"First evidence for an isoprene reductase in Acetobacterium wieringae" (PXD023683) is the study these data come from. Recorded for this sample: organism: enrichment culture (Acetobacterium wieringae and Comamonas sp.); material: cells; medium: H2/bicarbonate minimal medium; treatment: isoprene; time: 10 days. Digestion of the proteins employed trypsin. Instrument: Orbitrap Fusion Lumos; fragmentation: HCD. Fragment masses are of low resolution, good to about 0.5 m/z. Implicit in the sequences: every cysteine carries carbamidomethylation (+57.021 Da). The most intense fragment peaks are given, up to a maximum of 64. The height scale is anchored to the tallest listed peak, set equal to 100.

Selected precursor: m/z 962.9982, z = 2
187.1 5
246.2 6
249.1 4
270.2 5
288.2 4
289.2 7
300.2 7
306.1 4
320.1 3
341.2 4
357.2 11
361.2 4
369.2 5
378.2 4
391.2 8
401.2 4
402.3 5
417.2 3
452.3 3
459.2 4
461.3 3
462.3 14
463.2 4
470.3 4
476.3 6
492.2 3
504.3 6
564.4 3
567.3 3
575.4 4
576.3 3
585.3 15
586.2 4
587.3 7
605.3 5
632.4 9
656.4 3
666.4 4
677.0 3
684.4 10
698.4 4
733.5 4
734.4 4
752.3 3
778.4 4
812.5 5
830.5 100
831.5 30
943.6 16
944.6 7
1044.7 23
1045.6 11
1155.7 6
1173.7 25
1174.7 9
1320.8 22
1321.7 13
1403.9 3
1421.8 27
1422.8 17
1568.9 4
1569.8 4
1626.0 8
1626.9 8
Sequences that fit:
#1 DAIGFTFETLPTGITDVK: 0.99
Mods: none; Molecular formula: C88H137N19O29; Matched intensity: 75%; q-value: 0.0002; Observed mass: 1923.982 Da
Peak annotations: b2 at 187.1; y2 at 246.2; b3 at 300.2; b4 at 357.2; y3 at 361.2; y4 at 462.3; y4+i at 463.2; a5 at 476.3; b5 at 504.3; y5 at 575.4; b6 at 605.3; y6 at 632.4; y7 at 733.5; b7-H2O at 734.4; b7 at 752.3; y8-H2O at 812.5; y8 at 830.5; y8+i at 831.5; y9 at 943.6; y9+i at 944.6; y10 at 1044.7; y10+i at 1045.6; y11-H2O at 1155.7; y11 at 1173.7; y11+i at 1174.7; y12 at 1320.8; y12+i at 1321.7; y13-H2O at 1403.9; y13 at 1421.8; y13+i at 1422.8; y14 at 1568.9; y14+i at 1569.8; y15 at 1626.0; y15+i at 1626.9